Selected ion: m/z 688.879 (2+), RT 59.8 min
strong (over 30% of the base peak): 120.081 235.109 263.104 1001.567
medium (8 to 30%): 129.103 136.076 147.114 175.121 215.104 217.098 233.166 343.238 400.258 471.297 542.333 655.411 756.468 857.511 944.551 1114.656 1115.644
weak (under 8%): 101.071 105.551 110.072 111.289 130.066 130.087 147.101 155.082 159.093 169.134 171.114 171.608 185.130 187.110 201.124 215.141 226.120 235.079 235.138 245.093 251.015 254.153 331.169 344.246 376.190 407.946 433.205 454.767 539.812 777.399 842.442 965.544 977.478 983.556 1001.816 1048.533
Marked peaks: 147.114 is y1+ +K, 343.238 is y3+ +PV, 400.258 is y4+ +G, 471.297 is y5+ +A, 542.333 is y6+ +A, 655.411 is y7+ +L, 756.468 is y8+ +T, 857.511 is y9+ +T, 944.551 is y10+ +S, 1001.567 is y11+ +G, 1114.656 is y12+ +L, 263.104 is b2+ +N(deam)F, 376.190 is b3+ +L, 129.103 is y1-H2O+, 130.087 is y1-NH3+, 983.556 is y11-H2O+, 245.093 is b2-H2O+, 235.109 is a2+, 155.082 is internal GP, 171.114 is internal LG, 185.130 is internal LA, 215.141 is internal TL, 226.120 is internal AGP, 254.153 is internal GPV, 120.081 is imm(F)
Assignment: N(deam)FLGSTTLAAGPVK (very high)
PTMs: deamidation on N1 | Chemical formula: C62H101N15O20 | Monoisotopic mass: 1375.7347 Da | Bond coverage: 11 of 13 | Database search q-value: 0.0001 | From protein: D-arabinono-1,4-lactone oxidase (ALO1, P54783) | Neutral mass: 1375.743 Da | Residues the ladder does not order: N1-F2, P12-V13

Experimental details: Taxonomy: Saccharomyces cerevisiae. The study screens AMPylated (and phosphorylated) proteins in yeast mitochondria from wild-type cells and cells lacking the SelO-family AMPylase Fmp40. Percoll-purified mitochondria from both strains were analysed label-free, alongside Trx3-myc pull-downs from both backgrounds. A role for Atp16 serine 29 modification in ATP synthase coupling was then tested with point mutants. Enzymatic digestion was performed using trypsin. The fragmentation method was HCD.